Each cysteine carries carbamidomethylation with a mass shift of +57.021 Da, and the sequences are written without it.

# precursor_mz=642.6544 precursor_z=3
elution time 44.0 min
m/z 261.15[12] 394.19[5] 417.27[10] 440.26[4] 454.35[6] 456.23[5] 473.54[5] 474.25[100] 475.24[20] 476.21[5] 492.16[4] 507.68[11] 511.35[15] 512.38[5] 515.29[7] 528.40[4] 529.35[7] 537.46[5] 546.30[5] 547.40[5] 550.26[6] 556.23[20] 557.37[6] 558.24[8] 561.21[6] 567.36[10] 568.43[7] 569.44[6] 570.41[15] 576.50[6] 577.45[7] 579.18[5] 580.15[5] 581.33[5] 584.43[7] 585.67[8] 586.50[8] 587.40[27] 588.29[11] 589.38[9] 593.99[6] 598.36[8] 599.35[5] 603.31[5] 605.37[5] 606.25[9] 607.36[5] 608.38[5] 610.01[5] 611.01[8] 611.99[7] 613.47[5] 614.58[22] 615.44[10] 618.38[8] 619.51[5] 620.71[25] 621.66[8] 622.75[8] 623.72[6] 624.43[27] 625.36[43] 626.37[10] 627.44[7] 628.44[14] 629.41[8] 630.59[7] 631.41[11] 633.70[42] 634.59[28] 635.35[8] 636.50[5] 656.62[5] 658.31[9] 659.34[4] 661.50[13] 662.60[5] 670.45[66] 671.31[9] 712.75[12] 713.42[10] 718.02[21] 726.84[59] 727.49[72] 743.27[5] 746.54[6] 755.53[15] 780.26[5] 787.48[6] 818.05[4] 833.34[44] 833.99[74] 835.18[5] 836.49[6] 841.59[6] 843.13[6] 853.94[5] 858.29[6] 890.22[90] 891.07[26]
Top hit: SELEHSVDLEEALGRLE
Reliability: high, 99%
Next best: nothing close
Modifications: none; Theoretical neutral mass: 1924.9378 Da; Precursor mass error: +1.9 ppm; Explained intensity: 39%; Measured neutral mass: 1924.941 Da; Specificity: one end was not made by the enzyme; Order taken from the database: S1-E10
Ions assigned: 261.15 = y2, 417.27 = y3, 474.25 = y4, 587.40 = y5, 658.31 = y6, 787.48 = y7, 670.45 = b12 2+, 726.84 = b13 2+, 755.53 = b14 2+, 833.34 = b15 2+, 556.23 = b15 3+, 890.22 = b16 2+, 661.50 = b12-H2O 2+, 718.02 = b13-H2O 2+, 570.41 = b10 2+ or y5-NH3, 475.24 = y4 13C, 588.29 = y5 13C, 659.34 = y6 13C

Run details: Experimental condition: run type: standard; material: synthetic tryptic peptide pool. Peptides were fragmented with CID and the spectra were recorded on Orbitrap Fusion ETD. The fragment scans are low resolution (about ±0.5 m/z). The sample consists of synthetic peptides.